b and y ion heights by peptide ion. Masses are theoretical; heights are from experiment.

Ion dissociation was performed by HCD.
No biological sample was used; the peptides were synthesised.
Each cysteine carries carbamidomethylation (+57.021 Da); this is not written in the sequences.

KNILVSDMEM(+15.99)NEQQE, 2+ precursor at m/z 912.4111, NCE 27
-----
148.0604|0.09 = y1+
243.1452|0.07 = b2+
276.1190|0.35 = y2+
356.2292|0.23 = b3+
404.1776|0.14 = y3+
469.3133|0.30 = b4+
533.2202|0.03 = y4+
568.3817|1.00 = b5+
589.2832|0.03 = b10++
647.2631|0.08 = y5+
655.4138|0.14 = b6+
710.8260|0.15 = b12++
770.4407|0.16 = b7+
774.8553|0.07 = b13++
794.2985|0.09 = y6+
838.8846|0.16 = b14++
901.4811|0.13 = b8+
923.3411|0.02 = y7+
1030.5238|0.16 = b9+
1054.3816|0.02 = y8+
1177.5592|0.11 = b10+
1256.4406|0.09 = y10+
1291.6021|0.06 = b11+
1355.5090|0.02 = y11+
1420.6447|0.12 = b12+
1548.7032|0.05 = b13+
-----

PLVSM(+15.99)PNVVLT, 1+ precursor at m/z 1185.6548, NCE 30
-----
211.1441|0.58 = b2+
310.2125|0.59 = b3+
397.2445|0.38 = b4+
544.2800|1.00 = b5+
642.3821|0.65 = y6+
755.3756|0.48 = b7+
854.4440|0.88 = b8+
953.5125|0.47 = b9+
1066.5966|0.16 = b10+
-----

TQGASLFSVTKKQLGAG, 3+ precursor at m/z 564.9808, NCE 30
-----
147.0764|0.03 = y2+
204.0979|0.01 = y3+
230.1135|0.33 = b2+
287.1350|0.05 = b3+
317.1819|0.03 = y4+
401.7427|0.03 = y8++
445.2405|0.02 = y5+
451.2769|0.02 = y9++
494.7929|0.06 = y10++
558.2882|0.01 = b6+
568.3271|0.14 = y11++
573.3355|0.06 = y6+
624.8691|0.09 = y12++
668.3852|0.15 = y13++
701.4304|0.04 = y7+
703.9037|0.09 = y14++
732.4145|1.00 = y15++
796.4437|0.04 = y16++
802.4781|0.12 = y8+
901.5466|0.04 = y9+
988.5786|0.10 = y10+
1135.6470|0.07 = y11+
-----

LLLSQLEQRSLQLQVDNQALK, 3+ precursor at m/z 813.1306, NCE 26
-----
147.1128|0.10 = y1+
227.1754|0.93 = b2+
260.1969|0.08 = y2+
331.2340|0.06 = y3+
340.2595|0.18 = b3+
394.2191|0.01 = y7++
427.2915|0.07 = b4+
458.2484|0.03 = y8++
459.2926|0.03 = y4+
514.7904|0.06 = y9++
541.3218|0.08 = b9++
555.3501|0.11 = b5+
573.3355|0.18 = y5+
578.8196|0.03 = y10++
584.8379|0.14 = b10++
635.3617|0.02 = y11++
641.3799|0.03 = b11++
668.4341|0.07 = b6+
688.3624|0.34 = y6+
705.4092|0.29 = b12++
756.9283|0.09 = y13++
761.9512|0.11 = b13++
787.4308|0.45 = y7+
797.4767|0.03 = b7+
820.9576|0.17 = y14++
825.9805|0.04 = b14++
875.5147|0.03 = b15++
885.4789|0.49 = y15++
915.4894|0.34 = y8+
925.5353|0.01 = b8+
942.0209|0.49 = y16++
1006.0502|0.30 = y17++
1028.5735|0.32 = y9+
1049.5662|1.00 = y18++
1054.0790|0.01 = b18++
1081.6365|0.04 = b9+
1089.5975|0.03 = b19++
1106.1083|0.88 = y19++
1156.6321|0.14 = y10+
1162.6503|0.07 = y20++
1168.6685|0.05 = b10+
1269.7162|0.02 = y11+
1281.7526|0.15 = b11+
1356.7482|0.01 = y12+
1409.8110|0.08 = b12+
1522.8951|0.04 = b13+
-----

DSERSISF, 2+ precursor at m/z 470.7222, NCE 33
-----
166.0863|1.00 = y1+
203.0663|0.06 = b2+
253.1183|0.46 = y2+
288.1246|0.01 = b5++
488.2100|0.14 = b4+
575.2420|0.42 = b5+
609.3355|0.08 = y5+
688.3260|0.44 = b6+
738.3781|0.16 = y6+
775.3581|0.38 = b7+
825.4101|0.03 = y7+
-----

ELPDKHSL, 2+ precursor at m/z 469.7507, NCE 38
-----
110.0706|0.47 = immonium H
132.1019|0.25 = y1+
219.1339|0.23 = y2+
243.1339|0.47 = b2+
340.1867|0.05 = b3+
348.6874|0.55 = y6++
356.1928|1.00 = y3+
404.2034|0.16 = b7++
484.2878|0.36 = y4+
599.3148|0.37 = y5+
696.3675|0.62 = y6+
-----

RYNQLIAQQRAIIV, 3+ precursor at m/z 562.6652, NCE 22
-----
118.0863|0.14 = y1+
231.1703|0.21 = y2+
281.6403|0.03 = b4++
338.1823|0.09 = b5++
394.7243|0.08 = b6++
430.2429|0.03 = b7++
562.2732|0.11 = b4+
571.3926|0.02 = y5+
636.3520|0.03 = b10++
671.8705|0.21 = b11++
675.3573|0.11 = b5+
699.4512|0.03 = y6+
728.4126|1.00 = b12++
784.9547|0.60 = b13++
788.4413|0.04 = b6+
827.5098|0.04 = y7+
898.5469|0.09 = y8+
1011.6309|0.02 = y9+
-----

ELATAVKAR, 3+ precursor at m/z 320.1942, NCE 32
-----
175.1190|0.60 = y1+
187.6292|0.04 = y3++
237.1634|0.17 = y4++
246.1561|0.31 = y2+
272.6819|0.29 = y5++
323.2057|0.41 = y6++
358.7243|0.18 = y7++
374.2510|1.00 = y3+
473.3195|0.90 = y4+
544.3566|0.91 = y5+
645.4042|0.20 = y6+
716.4413|0.04 = y7+
-----

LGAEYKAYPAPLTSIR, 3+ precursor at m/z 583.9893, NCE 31
-----
171.1128|0.10 = b2+
175.1190|0.04 = y1+
242.1499|0.03 = b3+
343.7134|0.35 = y6++
371.1925|0.03 = b4+
375.2350|0.04 = y3+
427.7584|0.03 = y8++
448.7292|0.01 = b8++
476.2827|0.32 = y4+
497.2556|0.03 = b9++
532.7742|0.01 = b10++
534.2559|0.02 = b5+
589.3668|0.19 = y5+
608.8561|0.02 = y11++
662.3508|0.02 = b6+
686.4196|1.00 = y6+
690.3877|0.02 = y12++
733.3879|0.09 = b7+
757.4567|0.10 = y7+
790.4276|0.02 = y14++
818.9383|0.07 = y15++
854.5094|0.28 = y8+
896.4512|0.18 = b8+
1017.5728|0.06 = y9+
1064.5411|0.11 = b10+
1088.6099|0.06 = y10+
-----

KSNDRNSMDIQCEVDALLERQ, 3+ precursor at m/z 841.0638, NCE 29
-----
147.0764|0.34 = y1+
303.1775|0.19 = y2+
358.1777|0.03 = b6++
432.2201|0.22 = y3+
445.2041|0.06 = b4+
467.2140|0.06 = b8++
524.7275|0.88 = b9++
545.3042|0.38 = y4+
581.2695|0.38 = b10++
616.8006|0.09 = y10++
645.2988|0.56 = b11++
658.3882|0.34 = y5+
725.3141|0.25 = b12++
729.4254|0.62 = y6+
789.8354|0.53 = b13++
839.3696|0.25 = b14++
844.4523|1.00 = y7+
896.8831|0.34 = b15++
932.4016|0.19 = b16++
933.4207|0.06 = b8+
943.5208|0.53 = y8+
988.9437|0.09 = b17++
1038.9937|0.09 = y17++
1048.4476|0.31 = b9+
1072.5634|0.31 = y9+
1161.5317|0.19 = b10+
1197.0447|0.19 = y20++
1232.5940|0.44 = y10+
1289.5903|0.12 = b11+
-----

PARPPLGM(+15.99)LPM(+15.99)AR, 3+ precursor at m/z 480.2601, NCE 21
-----
245.6257|0.11 = y4++
316.6976|0.11 = b6++
418.7260|0.67 = b8++
475.2680|0.78 = b9++
490.2442|1.00 = y4+
603.3283|0.11 = y5+
635.8416|0.11 = y11++
671.3601|0.33 = y12++
836.4447|0.11 = b8+
-----

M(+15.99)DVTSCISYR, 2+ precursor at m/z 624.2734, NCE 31
-----
175.1190|0.12 = y1+
263.0696|0.47 = b2+
338.1823|0.05 = y2+
362.1380|0.44 = b3+
425.2143|0.17 = y3+
463.1857|0.04 = b4+
538.2984|0.11 = y4+
698.3290|0.16 = y5+
785.3610|0.47 = y6+
886.4088|1.00 = y7+
985.4772|0.24 = y8+
1100.5040|0.10 = y9+
-----

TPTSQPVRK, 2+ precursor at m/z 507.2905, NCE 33
-----
147.1128|0.07 = y1+
199.1077|0.33 = b2+
300.1554|0.06 = b3+
303.2139|0.07 = y2+
357.7165|0.03 = y6++
387.1874|0.04 = b4+
408.2403|0.16 = y7++
434.2378|0.08 = b8++
456.7667|1.00 = y8++
499.3351|0.82 = y4+
515.2460|0.06 = b5+
627.3937|0.24 = y5+
714.4257|0.61 = y6+
815.4734|0.80 = y7+
912.5261|0.11 = y8+
-----